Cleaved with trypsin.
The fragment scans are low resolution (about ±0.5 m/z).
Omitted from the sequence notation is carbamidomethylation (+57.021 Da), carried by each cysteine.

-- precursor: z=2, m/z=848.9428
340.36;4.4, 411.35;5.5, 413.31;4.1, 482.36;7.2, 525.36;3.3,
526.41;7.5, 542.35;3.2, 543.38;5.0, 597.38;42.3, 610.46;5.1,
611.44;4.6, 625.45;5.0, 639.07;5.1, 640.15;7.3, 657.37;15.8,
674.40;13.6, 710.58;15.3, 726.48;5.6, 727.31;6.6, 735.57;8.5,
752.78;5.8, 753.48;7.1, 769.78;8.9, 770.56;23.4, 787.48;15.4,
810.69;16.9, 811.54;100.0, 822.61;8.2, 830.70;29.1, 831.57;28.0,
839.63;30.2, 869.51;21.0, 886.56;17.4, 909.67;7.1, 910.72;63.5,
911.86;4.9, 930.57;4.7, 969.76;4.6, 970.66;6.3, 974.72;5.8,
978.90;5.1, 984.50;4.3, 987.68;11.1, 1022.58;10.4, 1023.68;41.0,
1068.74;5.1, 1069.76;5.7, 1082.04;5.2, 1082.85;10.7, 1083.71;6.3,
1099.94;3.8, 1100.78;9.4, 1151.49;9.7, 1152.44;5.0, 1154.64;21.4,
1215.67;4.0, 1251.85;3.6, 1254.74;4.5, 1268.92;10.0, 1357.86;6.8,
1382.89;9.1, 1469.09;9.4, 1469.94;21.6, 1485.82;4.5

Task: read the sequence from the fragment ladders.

The precursor, m/z 848.9428 with charge state 2+, has neutral mass 1695.871 Da.

y ladder, starting at 19.018 for water plus a proton, read from the C-terminus:
y? 340.36: +321.34 = a gap (residues unknown)
y? 482.36: +142.00 = maybe A + A
y? 597.38: +115.02 = D
y? 710.58: +113.20 = L/I
y? 811.54: +100.96 = T
y? 910.72: +99.18 = V
y? 1023.68: +112.96 = L/I
y? 1154.64: +130.96 = M
y? 1268.92: +114.28 = N
y? 1382.89: +113.97 = N
y? 1469.94: +87.05 = S
Last y ion to MH+: 226.94 = maybe A + R, or K/Q + V, or L/I + N; order not shown

b series, read from the N-terminus, beginning at a proton (1.007):
b? 543.38: +542.37 = a gap (residues unknown)
b? 674.40: +131.02 = M
b? 787.48: +113.08 = L/I
b? 886.56: +99.08 = V
b? 987.68: +101.12 = T
b? 1100.78: +113.10 = L/I
b? 1215.67: +114.89 = D
b? 1357.86: +142.19 = maybe A + A
b? 1485.82: +127.96 = K/Q
From the final b ion to the whole peptide (MH+ minus water): 193.05 = a gap (residues unknown)

Together the steps give [226.94 Da]SNNMLVTLD[142.19 Da](K/Q)[193.05 Da], with each open stretch written as its mass. Any L could be I.

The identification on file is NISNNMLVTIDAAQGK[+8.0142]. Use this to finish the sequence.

226.94 Da is NI, whose residues add up to 227.127.
142.19 Da is AA, whose residues add up to 142.074.
193.05 Da is GK[+8.0142], whose residues add up to 193.131.
Its calculated mass is 1695.871 Da, and the precursor gives 1695.871.

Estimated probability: 99%
Interpreted peaks: y3 340.36 | y5 482.36 | y6 597.38 | y7 710.58 | y8 811.54 | y9 910.72 | y10 1023.68 | y11 1154.64 | y12 1268.92 | y13 1382.89 | y14 1469.94 | y14(2+) 735.57 | b5 543.38 | b6 674.40 | b7 787.48 | b8 886.56 | b9 987.68 | b10 1100.78 | b11 1215.67 | b13 1357.86 | b14 1485.82 | y12-NH3 1251.85 | b5-H2O 525.36 | b5-NH3 526.41 | b6-NH3 657.37 | b7-NH3 770.56 | b8-NH3 869.51 | b9-H2O 969.76 | b9-NH3 970.66 | b10-H2O 1082.85 | p-H2O(2+) 839.63 | y9 M+1 911.86